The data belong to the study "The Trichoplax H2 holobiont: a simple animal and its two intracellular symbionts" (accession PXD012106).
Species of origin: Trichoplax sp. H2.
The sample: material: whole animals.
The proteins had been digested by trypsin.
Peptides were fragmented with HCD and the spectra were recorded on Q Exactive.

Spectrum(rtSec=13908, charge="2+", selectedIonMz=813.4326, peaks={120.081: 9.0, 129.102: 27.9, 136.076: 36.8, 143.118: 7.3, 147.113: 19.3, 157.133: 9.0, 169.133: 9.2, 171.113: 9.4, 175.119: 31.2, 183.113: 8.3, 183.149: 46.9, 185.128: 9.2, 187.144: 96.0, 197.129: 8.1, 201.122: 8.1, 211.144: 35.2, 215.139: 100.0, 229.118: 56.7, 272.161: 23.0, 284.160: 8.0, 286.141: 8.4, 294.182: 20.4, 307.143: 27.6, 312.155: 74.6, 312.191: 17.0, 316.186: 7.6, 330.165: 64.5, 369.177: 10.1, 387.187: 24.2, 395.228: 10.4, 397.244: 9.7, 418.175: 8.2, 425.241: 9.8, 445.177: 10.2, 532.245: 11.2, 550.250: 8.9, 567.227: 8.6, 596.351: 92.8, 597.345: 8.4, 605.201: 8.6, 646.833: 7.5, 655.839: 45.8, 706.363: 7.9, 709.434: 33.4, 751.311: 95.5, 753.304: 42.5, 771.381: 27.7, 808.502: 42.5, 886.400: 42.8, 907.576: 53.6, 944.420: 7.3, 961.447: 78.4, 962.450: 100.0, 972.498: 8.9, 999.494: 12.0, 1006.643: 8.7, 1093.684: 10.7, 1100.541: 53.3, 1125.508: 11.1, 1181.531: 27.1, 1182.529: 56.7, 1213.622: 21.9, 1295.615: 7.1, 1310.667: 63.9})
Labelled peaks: 136.076 (imm Y), 175.119 (y1), 187.144 (a2), 197.129 (b2-H2O), 215.139 (b2), 294.182 (LTP-H2O internal), 312.191 (LTP internal), 316.186 (b3), 395.228 (b4-H2O), 646.833 (y11-H2O²⁺), 655.839 (y11²⁺), 706.363 (y12²⁺), 771.381 (y6), 886.400 (y7), 999.494 (y8), 1100.541 (y9), 1213.622 (y10), 1310.667 (y11)
Candidate: TLTPLTIDQAYYAR
Assignment confidence: 0.99
Theoretical neutral mass: 1624.8461 Da; Cleavages seen: 8 of 13; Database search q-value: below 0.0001; Source protein: Myosin motor domain-containing protein (TRIADDRAFT_49825, B3RJX2)
Another precursor seems to contribute: IDTIGYPLPSMEC(+57.02)K [z=2] - 147.113 (y1), 229.118 (b2), 307.143 (y2), 330.165 (b3), 567.227 (y4), 751.311 (y6), 961.447 (y8), 1181.531 (y10)